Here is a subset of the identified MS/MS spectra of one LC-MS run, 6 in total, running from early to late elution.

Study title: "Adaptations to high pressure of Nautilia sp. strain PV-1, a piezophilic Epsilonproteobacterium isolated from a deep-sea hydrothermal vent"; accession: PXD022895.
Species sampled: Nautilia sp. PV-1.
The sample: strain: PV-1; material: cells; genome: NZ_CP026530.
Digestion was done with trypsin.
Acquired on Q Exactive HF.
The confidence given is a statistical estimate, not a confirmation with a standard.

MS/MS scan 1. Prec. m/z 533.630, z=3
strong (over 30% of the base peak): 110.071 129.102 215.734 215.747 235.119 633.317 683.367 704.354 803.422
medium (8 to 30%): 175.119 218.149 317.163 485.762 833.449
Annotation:
129.102 y1-H2O+
317.163 y6++
485.762 y10-NH3++
633.317 y6+
683.367 b7+
704.354 y7+
803.422 y8+
Candidate peptides:
1) EKPSVAAIVAPTSSNK | very likely, 90%
Calculated mass: 1597.8675 Da

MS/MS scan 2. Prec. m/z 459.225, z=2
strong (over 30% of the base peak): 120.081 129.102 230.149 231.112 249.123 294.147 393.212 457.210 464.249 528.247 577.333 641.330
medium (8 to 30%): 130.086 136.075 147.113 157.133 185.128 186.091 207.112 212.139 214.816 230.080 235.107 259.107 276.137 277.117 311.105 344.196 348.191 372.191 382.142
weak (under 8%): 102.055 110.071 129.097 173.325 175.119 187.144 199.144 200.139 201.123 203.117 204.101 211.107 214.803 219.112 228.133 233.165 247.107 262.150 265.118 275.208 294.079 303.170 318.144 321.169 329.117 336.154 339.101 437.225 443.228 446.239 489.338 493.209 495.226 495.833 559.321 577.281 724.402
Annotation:
102.055 a1+
120.081 imm F
129.102 y1-H2O+
130.086 y1-NH3+
136.075 imm Y
147.113 y1+
157.133 internal LA-CO
185.128 internal LA
207.112 internal AY-CO
230.149 y2-CH4SO+
235.107 internal AY
249.123 a2+
259.107 b2-H2O+
276.137 y2-H2O+
277.117 b2+
294.147 y2+
311.105 internal YM[+15.9949]
321.169 y5++
348.191 internal LAY
372.191 b3-H2O+
382.142 internal AYM[+15.9949]
393.212 y3-CH4SO+
443.228 b4-H2O+
457.210 y3+
464.249 y4-CH4SO+
495.226 internal LAYM[+15.9949]
528.247 y4+
577.333 y5-CH4SO+
641.330 y5+
724.402 y6-CH4SO+
Candidate peptides:
1) EFLAYM[+15.9949]K | near certain, 99%
Calculated mass: 916.4364 Da

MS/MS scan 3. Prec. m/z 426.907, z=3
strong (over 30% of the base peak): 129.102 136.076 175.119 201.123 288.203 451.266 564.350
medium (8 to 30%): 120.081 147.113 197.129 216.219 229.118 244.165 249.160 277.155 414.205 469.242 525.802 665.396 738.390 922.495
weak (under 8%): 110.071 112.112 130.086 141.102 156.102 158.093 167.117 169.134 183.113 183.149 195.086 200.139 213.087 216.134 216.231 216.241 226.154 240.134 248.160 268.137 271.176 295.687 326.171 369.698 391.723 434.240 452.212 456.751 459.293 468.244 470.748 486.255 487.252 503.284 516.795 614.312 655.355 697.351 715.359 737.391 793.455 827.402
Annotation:
136.076 imm Y
158.093 y1-NH3+
175.119 y1+
201.123 a2+
229.118 b2+
249.160 internal LY-CO
271.176 y2-NH3+
277.155 internal LY
288.203 y2+
434.240 y3-NH3+
451.266 y3+
468.244 b4-H2O+
486.255 b4+
487.252 b8-H2O++
516.795 y8-H2O++
525.802 y8++
564.350 y4+
614.312 b5+
665.396 y5+
697.351 b6-H2O+
715.359 b6+
793.455 y6+
922.495 y7+
Candidate peptides:
1) DIKEQTLYIR | near certain, 99%
Calculated mass: 1277.6980 Da

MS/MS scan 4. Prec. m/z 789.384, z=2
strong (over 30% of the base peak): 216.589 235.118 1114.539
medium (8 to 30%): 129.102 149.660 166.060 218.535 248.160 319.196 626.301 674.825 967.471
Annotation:
129.102 y1-H2O+
235.118 internal PH
248.160 y2+
319.196 y3+
626.301 y11++
674.825 y12++
967.471 y9+
1114.539 y10+
Candidate peptides:
1) GATPHFDYVAAEATK | very likely, 90%
Calculated mass: 1576.7522 Da

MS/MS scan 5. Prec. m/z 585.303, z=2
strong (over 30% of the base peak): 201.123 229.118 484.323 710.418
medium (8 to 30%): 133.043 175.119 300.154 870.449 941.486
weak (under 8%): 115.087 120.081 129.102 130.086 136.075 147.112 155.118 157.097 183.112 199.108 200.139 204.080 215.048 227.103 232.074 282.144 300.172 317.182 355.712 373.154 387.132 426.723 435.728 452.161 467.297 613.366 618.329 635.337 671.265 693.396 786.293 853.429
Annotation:
133.043 imm C(cam)
175.119 y1+
199.108 internal PE-CO
201.123 a2+
204.080 internal AC[+57.0215]-CO
227.103 internal PE
229.118 b2+
232.074 internal AC[+57.0215]
282.144 b3-H2O+
300.154 b3+
355.712 y6++
387.132 internal C[+57.0215]PE
426.723 y7-H2O++
435.728 y7++
467.297 y4-NH3+
484.323 y4+
613.366 y5+
693.396 y6-NH3+
710.418 y6+
853.429 y7-NH3+
870.449 y7+
941.486 y8+
Candidate peptides:
1) DLAC[+57.0215]PEPVLR | near certain, 99%
Calculated mass: 1168.5910 Da

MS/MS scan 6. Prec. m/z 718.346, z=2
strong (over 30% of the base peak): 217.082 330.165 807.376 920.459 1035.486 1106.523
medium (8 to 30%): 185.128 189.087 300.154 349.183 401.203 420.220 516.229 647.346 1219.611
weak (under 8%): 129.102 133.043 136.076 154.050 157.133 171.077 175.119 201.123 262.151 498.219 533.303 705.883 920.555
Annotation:
133.043 imm C(cam)
157.133 internal IA-CO
175.119 y1+
185.128 internal IA
189.087 a2+
217.082 b2+
262.151 y2+
300.154 internal IAD
330.165 b3+
349.183 y3+
401.203 b4+
420.220 y4+
498.219 b5-H2O+
516.229 b5+
533.303 y5+
647.346 y6+
807.376 y7+
920.459 y8+
1035.486 y9+
1106.523 y10+
1219.611 y11+
Candidate peptides:
1) SEIADIC[+57.0215]NIASSR | near certain, 99%
Calculated mass: 1434.6773 Da